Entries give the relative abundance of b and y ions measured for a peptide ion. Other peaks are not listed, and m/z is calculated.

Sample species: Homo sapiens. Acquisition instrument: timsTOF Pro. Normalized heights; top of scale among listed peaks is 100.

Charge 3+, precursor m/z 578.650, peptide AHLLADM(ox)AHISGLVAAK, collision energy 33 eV
209.103:28 (b2) | 218.150:21 (y2) | 289.187:32 (y3) | 322.187:100 (b3) | 323.200:10 (y7^2)
384.689:35 (b7^2) | 388.255:11 (y4) | 435.271:43 (b4) | 448.272:11 (y9^2) | 488.737:21 (b9^2)
501.340:26 (y5) | 506.309:21 (b5) | 545.279:16 (b10^2) | 557.308:10 (y11^2) | 558.361:27 (y6)
588.795:12 (b11^2) | 614.821:23 (y12^2) | 617.306:47 (b12^2) | 621.336:20 (b6) | 645.393:32 (y7)
650.340:32 (y13^2) | 673.848:49 (b13^2) | 706.882:44 (y14^2) | 723.382:22 (b14^2) | 758.477:51 (y8)
763.424:32 (y15^2) | 768.371:23 (b7) | 839.408:17 (b8) | 895.536:21 (y9) | 966.573:16 (y10)
976.467:15 (b9) | 1089.551:18 (b10) | 1299.673:19 (y13) | 1346.688:5 (b13)

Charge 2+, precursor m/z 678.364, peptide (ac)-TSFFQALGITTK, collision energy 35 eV
231.098:29 (b2) | 248.160:31 (y2) | 349.208:54 (y3) | 378.166:32 (b3) | 462.292:46 (y4)
519.314:35 (y5) | 525.234:36 (b4) | 632.398:63 (y6) | 653.293:28 (b5) | 703.435:100 (y7)
724.330:42 (b6) | 831.493:51 (y8) | 837.414:13 (b7) | 894.436:29 (b8) | 978.562:11 (y9)
1125.630:16 (y10) | 1212.662:21 (y11)

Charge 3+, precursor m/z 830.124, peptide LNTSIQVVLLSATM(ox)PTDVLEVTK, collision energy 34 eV
228.134:88 (b2) | 248.160:70 (y2) | 329.182:71 (b3) | 347.229:23 (y3) | 416.214:39 (b4)
476.271:40 (y4) | 501.279:62 (y9^2) | 529.298:65 (b5) | 574.797:57 (y10^2) | 589.356:21 (y5)
625.321:60 (y11^2) | 657.357:76 (b6) | 660.839:52 (y12^2) | 688.424:53 (y6) | 704.355:36 (y13^2)
756.425:88 (b7) | 803.451:69 (y7) | 817.440:48 (y15^2) | 855.493:58 (b8) | 866.974:74 (y16^2)
904.499:21 (y8) | 968.578:59 (b9) | 1001.551:100 (y9) | 1080.595:67 (y20^2) | 1081.662:32 (b10)
1148.587:37 (y10) | 1239.731:22 (b12) | 1249.634:52 (y11) | 1320.672:20 (y12) | 1520.788:28 (y14)

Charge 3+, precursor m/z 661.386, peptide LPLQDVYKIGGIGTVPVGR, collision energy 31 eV
331.209:36 (y3) | 428.256:63 (y9^2) | 428.262:100 (y4) | 452.287:28 (b4) | 479.274:42 (b8^2)
513.309:66 (y11^2) | 527.330:30 (y5) | 535.816:50 (b9^2) | 567.314:7 (b5) | 577.356:67 (y12^2)
592.837:61 (b11^2) | 628.378:51 (y6) | 649.379:36 (b12^2) | 658.888:31 (y13^2) | 666.382:59 (b6)
685.399:55 (y7) | 708.422:17 (y14^2) | 765.936:37 (y15^2) | 777.948:33 (b15^2) | 798.483:16 (y8)
829.445:28 (b7) | 829.965:43 (y16^2) | 855.505:31 (y9) | 886.507:64 (y17^2) | 904.519:17 (b18^2)
912.526:43 (y10) | 935.033:22 (y18^2) | 957.540:27 (b8) | 1025.610:17 (y11) | 1127.646:24 (b10)
1184.667:33 (b11)

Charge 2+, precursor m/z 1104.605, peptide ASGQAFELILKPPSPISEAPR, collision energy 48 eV
559.283:58 (y5) | 769.420:88 (y7) | 804.389:23 (b8) | 917.473:32 (b9) | 1050.558:52 (y10)
1158.652:100 (b11) | 1178.653:42 (y11)

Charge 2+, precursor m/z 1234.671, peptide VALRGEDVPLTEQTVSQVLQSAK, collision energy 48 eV
433.241:100 (y4) | 546.325:83 (y5) | 645.393:82 (y6) | 741.389:36 (b7) | 773.452:70 (y7)
840.457:74 (b8) | 1280.684:17 (b12)

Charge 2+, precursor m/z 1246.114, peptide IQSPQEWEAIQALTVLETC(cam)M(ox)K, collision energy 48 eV
329.182:53 (b3) | 454.179:26 (y3) | 554.293:55 (b5) | 555.227:74 (y4) | 683.336:82 (b6)
684.269:43 (y5) | 797.353:100 (y6) | 869.415:89 (b7) | 896.422:67 (y7) | 997.469:54 (y8)
998.458:31 (b8) | 1069.495:39 (b9) | 1110.553:37 (y9) | 1181.590:16 (y10) | 1182.579:38 (b10)
1309.649:25 (y11) | 1310.638:58 (b11) | 1381.675:11 (b12) | 1422.733:42 (y12) | 1493.770:40 (y13)
1494.759:42 (b13) | 1694.875:44 (b15)

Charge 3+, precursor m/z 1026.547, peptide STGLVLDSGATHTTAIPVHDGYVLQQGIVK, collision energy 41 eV
246.181:76 (y2) | 359.193:95 (b4) | 359.265:49 (y3) | 416.287:62 (y4) | 458.261:93 (b5)
544.345:27 (y5) | 571.345:91 (b6) | 610.338:45 (y11^2) | 672.404:43 (y6) | 678.867:90 (y12^2)
686.372:12 (b7) | 706.854:49 (b15^2) | 773.404:77 (b8) | 776.928:29 (y14^2) | 811.923:59 (b17^2)
884.556:51 (y8) | 901.463:24 (b10) | 919.512:71 (y17^2) | 970.036:28 (y18^2) | 987.500:36 (b20^2)
1002.510:25 (b11) | 1016.011:73 (b21^2) | 1038.565:100 (y19^2) | 1089.089:81 (y20^2) | 1097.542:56 (b22^2)
1104.641:44 (y10) | 1124.608:52 (y21^2) | 1153.119:100 (y22^2) | 1196.635:31 (y23^2) | 1219.668:22 (y11)
1254.148:21 (y24^2) | 1310.690:64 (y25^2) | 1356.727:21 (y12) | 1360.188:67 (b27^2) | 1360.224:56 (y26^2)

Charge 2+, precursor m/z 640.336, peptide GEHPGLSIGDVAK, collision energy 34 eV
218.150:15 (y2) | 317.218:6 (y3) | 324.130:100 (b3) | 421.183:5 (b4) | 432.245:6 (y4)
478.204:11 (b5) | 489.267:18 (y5) | 591.289:15 (b6) | 602.351:12 (y6) | 678.321:13 (b7)
689.383:21 (y7) | 791.405:2 (b8) | 802.467:11 (y8) | 848.426:1 (b9) | 859.488:21 (y9)
956.541:90 (y10) | 963.453:18 (b10) | 1062.521:15 (b11) | 1093.600:3 (y11) | 1133.559:9 (b12)

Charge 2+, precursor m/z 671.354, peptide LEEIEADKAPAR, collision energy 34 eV
243.134:28 (b2) | 343.209:36 (y3) | 372.177:45 (b3) | 414.246:57 (y4) | 485.261:22 (b4)
542.341:74 (y5) | 614.303:22 (b5) | 657.368:29 (y6) | 685.340:17 (b6) | 728.405:100 (y7)
800.367:17 (b7) | 857.448:78 (y8) | 928.462:4 (b8) | 970.532:24 (y9) | 1099.574:24 (y10)
1167.589:14 (b11) | 1228.617:10 (y11)

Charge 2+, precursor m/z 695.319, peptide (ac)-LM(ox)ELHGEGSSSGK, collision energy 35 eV
291.166:84 (y3) | 303.137:67 (b2) | 432.180:92 (b3) | 465.230:69 (y5) | 522.252:58 (y6)
545.264:58 (b4) | 651.294:56 (y7) | 682.323:38 (b5) | 708.316:100 (y8) | 739.344:62 (b6)
845.375:85 (y9) | 868.387:42 (b7) | 958.459:38 (y10) | 1087.501:72 (y11) | 1099.472:22 (b10)
1234.537:10 (y12) | 1243.526:28 (b12)

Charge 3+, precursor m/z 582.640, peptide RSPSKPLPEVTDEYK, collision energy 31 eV
244.140:10 (b2) | 278.664:21 (b5^2) | 310.176:24 (y2) | 327.190:33 (b6^2) | 328.150:8 (y5^2)
341.193:13 (b3) | 383.732:22 (b7^2) | 428.225:26 (b4) | 432.259:10 (b8^2) | 439.219:8 (y3)
490.732:39 (y8^2) | 546.314:8 (b10^2) | 547.274:16 (y9^2) | 554.246:26 (y4) | 556.320:100 (b5)
595.801:10 (y10^2) | 596.838:12 (b11^2) | 653.373:15 (b6) | 654.351:14 (b12^2) | 655.293:19 (y5)
718.873:32 (b13^2) | 751.891:17 (y13^2) | 754.362:16 (y6) | 766.457:29 (b7) | 795.406:6 (y14^2)
800.404:10 (b14^2) | 863.510:13 (b8) | 883.404:12 (y7) | 980.457:42 (y8) | 992.552:7 (b9)
1093.541:8 (y9) | 1190.594:8 (y10)